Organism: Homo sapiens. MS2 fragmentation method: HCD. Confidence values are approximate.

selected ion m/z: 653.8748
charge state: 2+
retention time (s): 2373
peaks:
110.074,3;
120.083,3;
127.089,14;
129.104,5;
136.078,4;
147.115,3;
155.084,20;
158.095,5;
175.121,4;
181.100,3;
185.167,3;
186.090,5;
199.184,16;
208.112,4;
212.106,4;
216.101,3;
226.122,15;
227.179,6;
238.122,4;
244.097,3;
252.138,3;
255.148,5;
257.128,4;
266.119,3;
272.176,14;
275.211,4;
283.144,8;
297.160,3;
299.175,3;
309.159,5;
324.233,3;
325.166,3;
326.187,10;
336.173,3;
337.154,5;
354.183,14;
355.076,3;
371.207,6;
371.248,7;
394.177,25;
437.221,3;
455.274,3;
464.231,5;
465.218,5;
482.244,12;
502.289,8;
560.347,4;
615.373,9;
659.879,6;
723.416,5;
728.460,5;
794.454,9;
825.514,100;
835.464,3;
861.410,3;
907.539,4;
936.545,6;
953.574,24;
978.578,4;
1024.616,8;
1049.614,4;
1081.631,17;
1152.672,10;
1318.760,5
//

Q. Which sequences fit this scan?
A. GPAGAQPLLMVPR
How sure: 99%
Not ruled out: none close

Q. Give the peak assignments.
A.
mz,ion
127.09,a2
155.08,b2
158.10,y1-NH3
175.12,y1
199.18,LL-CO internal
208.11,b3-H2O
226.12,b3
227.18,LL internal
255.15,y2-NH3
257.13,GAQ internal
272.18,y2
283.14,b4
297.16,AQP internal
324.23,PLL internal
326.19,a5
336.17,b5-H2O
354.18,b5
371.25,y3
455.27,PLLM internal
464.23,b6-H2O
465.22,b6-NH3
482.24,b6
502.29,y4
615.37,y5
728.46,y6
825.51,y7
936.55,y8-NH3
953.57,y8
1024.62,y9
1081.63,y10
1152.67,y11

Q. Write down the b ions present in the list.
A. b2, b3, b4, b5 and b6.

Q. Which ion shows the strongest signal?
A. Assignment for m/z 825.514: y7, i.e. the last 7 residues (PLLMVPR), charge 1+.

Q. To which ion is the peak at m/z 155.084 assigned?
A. The peak at m/z 155.084 is b2: the first 2 residues (GP), charge 1+.